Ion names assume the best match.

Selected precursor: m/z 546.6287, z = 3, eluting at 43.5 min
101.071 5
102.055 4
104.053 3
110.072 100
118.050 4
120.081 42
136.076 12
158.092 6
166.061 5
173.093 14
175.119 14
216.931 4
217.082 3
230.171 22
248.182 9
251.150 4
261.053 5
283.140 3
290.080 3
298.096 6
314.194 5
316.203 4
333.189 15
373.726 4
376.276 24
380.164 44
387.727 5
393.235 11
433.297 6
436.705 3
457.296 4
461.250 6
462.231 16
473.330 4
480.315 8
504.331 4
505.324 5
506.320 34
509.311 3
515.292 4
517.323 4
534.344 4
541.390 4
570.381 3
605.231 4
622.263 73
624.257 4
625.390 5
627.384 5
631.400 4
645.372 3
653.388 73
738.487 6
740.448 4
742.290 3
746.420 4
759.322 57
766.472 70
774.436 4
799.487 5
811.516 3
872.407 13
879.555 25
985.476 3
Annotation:
175.119 → y1 +R
333.189 → y3 +GT
462.231 → y4 +E
622.263 → y5 +C[Carbamidomethyl]
759.322 → y6 +H
380.164 → y6^2
872.407 → y7 +I
436.705 → y7^2
393.235 → b1 +[TMT6plex]-Y
506.320 → b2 +L
653.388 → b3 +F
766.472 → b4 +L
879.555 → b5 +I
158.092 → y1-NH3
605.231 → y5-NH3
742.290 → y6-NH3
625.390 → a3
251.150 → internal IH
290.080 → internal C[Carbamidomethyl]E
298.096 → internal HC[Carbamidomethyl]
102.055 → Imm-E
110.072 → Imm-H
120.081 → Imm-F
136.076 → Imm-Y
230.171 → intact tag
Sequence: [TMT6plex]-YLFLIHC[Carbamidomethyl]EGTR 0.99
Modified residues: a TMT 6/10/11-plex tag on the N-terminus and carbamidomethylation on C7 | Molecular formula: C72[13C]4H117N18[15N]O19S | Monoisotopic mass: 1636.8598 Da | Intensity explained: 77% | Cleavages seen: 9 of 10 | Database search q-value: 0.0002 | Protein match: 1-acyl-sn-glycerol-3-phosphate acyltransferase delta (Agpat4, Q924S1) | Taxon: Rattus norvegicus

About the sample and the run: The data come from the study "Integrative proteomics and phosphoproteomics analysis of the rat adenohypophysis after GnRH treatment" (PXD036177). The sample under study is from Rattus norvegicus. The proteins had been digested by trypsin. Acquisition: HCD on Q Exactive HF.